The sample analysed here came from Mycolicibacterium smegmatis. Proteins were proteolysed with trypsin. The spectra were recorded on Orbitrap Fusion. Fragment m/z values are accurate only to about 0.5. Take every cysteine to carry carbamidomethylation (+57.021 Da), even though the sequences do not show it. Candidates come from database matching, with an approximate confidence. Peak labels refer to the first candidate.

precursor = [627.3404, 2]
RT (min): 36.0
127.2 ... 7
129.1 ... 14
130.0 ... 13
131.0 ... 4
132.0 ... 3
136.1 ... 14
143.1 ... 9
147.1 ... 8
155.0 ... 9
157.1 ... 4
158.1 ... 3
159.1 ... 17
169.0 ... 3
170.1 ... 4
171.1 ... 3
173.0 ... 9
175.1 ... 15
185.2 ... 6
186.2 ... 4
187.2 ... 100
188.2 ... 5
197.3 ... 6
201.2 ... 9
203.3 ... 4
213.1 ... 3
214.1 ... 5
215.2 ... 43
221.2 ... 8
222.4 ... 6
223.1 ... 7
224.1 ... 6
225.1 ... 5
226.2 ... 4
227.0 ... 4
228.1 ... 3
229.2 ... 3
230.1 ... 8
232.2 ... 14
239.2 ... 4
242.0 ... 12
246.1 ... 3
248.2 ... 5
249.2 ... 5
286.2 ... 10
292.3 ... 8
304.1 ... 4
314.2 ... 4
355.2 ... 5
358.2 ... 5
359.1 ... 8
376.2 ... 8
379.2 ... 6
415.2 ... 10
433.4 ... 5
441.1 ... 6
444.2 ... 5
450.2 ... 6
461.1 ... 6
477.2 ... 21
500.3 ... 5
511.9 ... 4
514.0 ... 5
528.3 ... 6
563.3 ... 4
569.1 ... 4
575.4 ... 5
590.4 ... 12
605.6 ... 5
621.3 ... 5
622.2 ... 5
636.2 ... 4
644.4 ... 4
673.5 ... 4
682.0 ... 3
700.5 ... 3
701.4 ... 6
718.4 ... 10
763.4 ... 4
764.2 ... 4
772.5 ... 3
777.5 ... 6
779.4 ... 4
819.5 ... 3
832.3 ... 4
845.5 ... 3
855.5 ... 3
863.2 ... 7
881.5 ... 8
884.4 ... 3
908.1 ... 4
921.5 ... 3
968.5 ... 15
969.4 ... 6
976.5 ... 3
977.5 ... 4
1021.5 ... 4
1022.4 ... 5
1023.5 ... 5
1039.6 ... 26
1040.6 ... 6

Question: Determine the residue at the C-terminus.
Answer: That is lysine (K).

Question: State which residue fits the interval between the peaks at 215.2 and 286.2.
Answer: Spacing 71.0 -> alanine (A), residue mass 71.0.

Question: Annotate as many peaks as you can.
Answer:
- 129.1: y1-H2O
- 136.1: imm. Y
- 147.1: y1
- 187.2: a2
- 215.2: b2
- 248.2: y2
- 286.2: b3
- 355.2: b4-H2O
- 358.2: y3-H2O
- 376.2: y3
- 477.2: y4
- 590.4: y5
- 700.5: y6-H2O
- 701.4: y6-NH3
- 718.4: y6
- 881.5: y7
- 968.5: y8
- 969.4: y8 isotope
- 1021.5: y9-H2O
- 1039.6: y9
- 1040.6: y9 isotope

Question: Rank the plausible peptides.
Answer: TLASYQITQTK
Estimated probability: 0.99

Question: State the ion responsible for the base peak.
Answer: At m/z 187.2: a2, corresponding to the first 2 residues (TL), charge 1+, minus CO.

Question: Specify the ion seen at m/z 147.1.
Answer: Peak at m/z 147.1, assigned y1: the last residue (K), charge 1+.

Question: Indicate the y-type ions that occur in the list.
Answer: y1, y2, y3, y4, y5, y6, y7, y8 and y9.